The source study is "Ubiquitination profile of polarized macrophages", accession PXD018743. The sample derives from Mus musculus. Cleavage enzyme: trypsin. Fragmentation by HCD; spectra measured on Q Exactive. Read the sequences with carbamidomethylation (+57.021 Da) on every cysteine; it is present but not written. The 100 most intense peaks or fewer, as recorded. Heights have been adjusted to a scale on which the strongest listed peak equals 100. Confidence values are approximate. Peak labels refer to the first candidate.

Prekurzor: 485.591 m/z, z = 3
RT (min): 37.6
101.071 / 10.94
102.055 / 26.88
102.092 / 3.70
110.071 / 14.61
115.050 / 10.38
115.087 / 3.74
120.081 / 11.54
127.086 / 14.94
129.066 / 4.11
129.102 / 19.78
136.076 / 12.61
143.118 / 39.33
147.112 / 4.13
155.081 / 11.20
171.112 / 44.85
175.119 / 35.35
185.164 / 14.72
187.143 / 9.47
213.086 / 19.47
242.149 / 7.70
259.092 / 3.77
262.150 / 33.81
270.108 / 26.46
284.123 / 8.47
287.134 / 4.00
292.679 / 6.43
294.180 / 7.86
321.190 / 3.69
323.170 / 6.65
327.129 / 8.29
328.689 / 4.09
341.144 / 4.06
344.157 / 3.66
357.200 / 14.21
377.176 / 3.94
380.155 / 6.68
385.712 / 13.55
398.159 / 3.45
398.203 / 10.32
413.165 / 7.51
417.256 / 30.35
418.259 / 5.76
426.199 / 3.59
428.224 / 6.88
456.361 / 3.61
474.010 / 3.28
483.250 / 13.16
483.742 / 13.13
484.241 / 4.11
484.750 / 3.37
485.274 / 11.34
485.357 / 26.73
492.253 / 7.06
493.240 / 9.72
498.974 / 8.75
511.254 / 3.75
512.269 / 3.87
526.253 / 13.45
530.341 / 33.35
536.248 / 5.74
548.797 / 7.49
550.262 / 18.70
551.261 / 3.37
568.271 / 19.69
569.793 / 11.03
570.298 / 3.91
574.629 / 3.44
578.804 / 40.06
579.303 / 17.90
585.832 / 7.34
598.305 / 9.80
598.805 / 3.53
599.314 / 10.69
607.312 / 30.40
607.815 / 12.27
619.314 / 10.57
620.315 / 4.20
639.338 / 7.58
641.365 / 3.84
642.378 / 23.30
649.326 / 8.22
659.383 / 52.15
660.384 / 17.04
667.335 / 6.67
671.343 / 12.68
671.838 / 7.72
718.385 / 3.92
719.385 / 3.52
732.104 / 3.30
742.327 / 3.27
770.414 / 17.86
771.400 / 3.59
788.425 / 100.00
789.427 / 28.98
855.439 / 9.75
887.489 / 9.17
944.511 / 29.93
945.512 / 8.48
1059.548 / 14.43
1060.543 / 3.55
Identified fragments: y1 at 175.119; y2 at 417.256; y3 at 530.341; y4 at 659.383; y5 at 788.425; y6 at 887.489; y7 at 944.511; y8 at 1059.548; y9²⁺ at 578.804; y10²⁺ at 607.312; y12²⁺ at 671.343; b2 at 171.112; b3 at 242.149; b6 at 511.254; b7 at 568.271; b8 at 667.335; y4-H2O at 641.365; y4-H2O²⁺ at 321.190; y5-H2O at 770.414; y5-NH3 at 771.400; y5-H2O²⁺ at 385.712; y9-H2O²⁺ at 569.793; y10-H2O²⁺ at 598.305; b6-H2O at 493.240; b7-H2O at 550.262; b8-H2O at 649.326; a2 at 143.118; int. GA-CO at 101.071; int. GP-CO at 127.086; int. GA at 129.066; int. GP at 155.081; int. PD at 213.086; int. EE at 259.092; int. GPD at 270.108; int. GPDG at 327.129; int. AGPD at 341.144; int. EIK[GG] at 485.274; immonium E at 102.055; y2 iso1 at 418.259; b7-H2O iso1 at 551.261; y9-H2O²⁺ iso1 at 570.298; y9²⁺ iso1 at 579.303; y10-H2O²⁺ iso1 at 598.805; y10²⁺ iso1 at 607.815; y4 iso1 at 660.384; y12²⁺ iso1 at 671.838; y5 iso1 at 789.427; y7 iso1 at 945.512; y8 iso1 at 1060.543
Candidates, best first:
* LGAGPDGVEEIK[GG]R, probability 99%
Formula: C61H103N19O22
Calculated monoisotopic mass: 1453.7525 Da
Intensity explained: 66%
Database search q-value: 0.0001
Species: Mus musculus